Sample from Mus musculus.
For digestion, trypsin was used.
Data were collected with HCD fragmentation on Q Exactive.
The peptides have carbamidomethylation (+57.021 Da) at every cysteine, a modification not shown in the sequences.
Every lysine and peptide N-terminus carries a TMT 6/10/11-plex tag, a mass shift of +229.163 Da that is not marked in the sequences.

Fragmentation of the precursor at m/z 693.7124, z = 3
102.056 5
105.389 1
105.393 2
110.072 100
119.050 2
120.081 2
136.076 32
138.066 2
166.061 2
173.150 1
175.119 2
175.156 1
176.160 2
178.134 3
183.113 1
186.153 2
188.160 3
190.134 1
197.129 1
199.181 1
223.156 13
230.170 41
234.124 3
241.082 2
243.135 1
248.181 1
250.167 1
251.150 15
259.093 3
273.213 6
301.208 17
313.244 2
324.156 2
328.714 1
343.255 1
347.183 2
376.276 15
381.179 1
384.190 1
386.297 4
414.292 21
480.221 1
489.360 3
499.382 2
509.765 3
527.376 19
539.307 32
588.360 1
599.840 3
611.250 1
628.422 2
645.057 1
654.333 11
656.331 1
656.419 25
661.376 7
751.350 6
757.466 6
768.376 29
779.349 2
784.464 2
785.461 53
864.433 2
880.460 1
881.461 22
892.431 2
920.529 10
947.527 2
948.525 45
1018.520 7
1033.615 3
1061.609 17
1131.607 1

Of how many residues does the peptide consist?
Length: 13 residues.

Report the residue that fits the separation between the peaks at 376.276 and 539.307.
Observed 163.031, residue mass 163.030, matched to methionine (M) with dioxidation.

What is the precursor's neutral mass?
The neutral mass is 2078.115 Da, from (m/z − 1.00728) × 3.

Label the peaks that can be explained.
376.276: y1 | 539.307: y2 | 654.333: y3 | 768.376: y4 | 881.461: y5 | 1018.520: y6 | 509.765: y6^2 | 1131.607: y7 | 301.208: b1 | 414.292: b2 | 527.376: b3 | 656.419: b4 | 785.461: b5 | 948.525: b6 | 1061.609: b7 | 599.840: b8^2 | 751.350: y4-17 | 864.433: y5-17 | 273.213: a1 | 386.297: a2 | 499.382: a3 | 628.422: a4 | 757.466: a5 | 920.529: a6 | 1033.615: a7 | 223.156: int LH-28 | 241.082: int EE-18 | 243.135: int IE | 251.150: int LH | 259.093: int EE | 480.221: int HLND | 102.056: imm E | 110.072: imm H | 136.076: imm Y | 230.170: cleaved tag

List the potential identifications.
AIIEEYLHLNDM[Dioxidation]K - 90%